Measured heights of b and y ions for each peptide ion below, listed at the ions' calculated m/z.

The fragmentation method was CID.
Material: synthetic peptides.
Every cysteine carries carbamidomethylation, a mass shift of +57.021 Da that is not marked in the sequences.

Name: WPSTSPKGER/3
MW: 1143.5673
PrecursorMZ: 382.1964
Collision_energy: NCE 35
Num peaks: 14
175.12 4 y1
284.14 1 b2
293.67 7 y5^2+
337.19 7 y6^2+
361.18 14 y3
371.17 47 b3
387.71 16 y7^2+
431.22 12 y8^2+
472.22 2 b4
479.75 100 y9^2+
485.74 2 b9^2+
489.28 1 y4
586.33 1 y5
784.40 1 b7

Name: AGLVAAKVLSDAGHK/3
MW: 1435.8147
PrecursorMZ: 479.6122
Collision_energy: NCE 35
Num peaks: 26
147.11 2 y1
242.15 22 b3
284.17 2 y2
306.20 1 b7^2+
307.65 5 y6^2+
341.19 14 y3
355.73 2 b8^2+
364.19 5 y7^2+
412.23 16 y4
413.72 7 y8^2+
455.79 25 b10^2+
483.29 3 b6
513.29 19 y10^2+
527.26 7 y5
548.82 100 b12^2+
577.33 4 b13^2+
598.34 85 y12^2+
611.39 6 b7
614.29 25 y6
645.86 8 b14^2+
654.89 21 y13^2+
683.40 31 y14^2+
710.46 13 b8
727.37 7 y7
823.54 3 b9
826.44 5 y8

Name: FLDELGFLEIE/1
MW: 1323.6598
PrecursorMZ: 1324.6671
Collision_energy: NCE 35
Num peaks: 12
503.27 2 y4
505.23 2 b4
618.31 5 b5
650.34 1 y5
675.33 7 b6
707.36 9 y6
820.45 10 y7
822.40 21 b7
935.49 36 b8
949.49 9 y8
1064.51 93 y9
1177.60 100 y10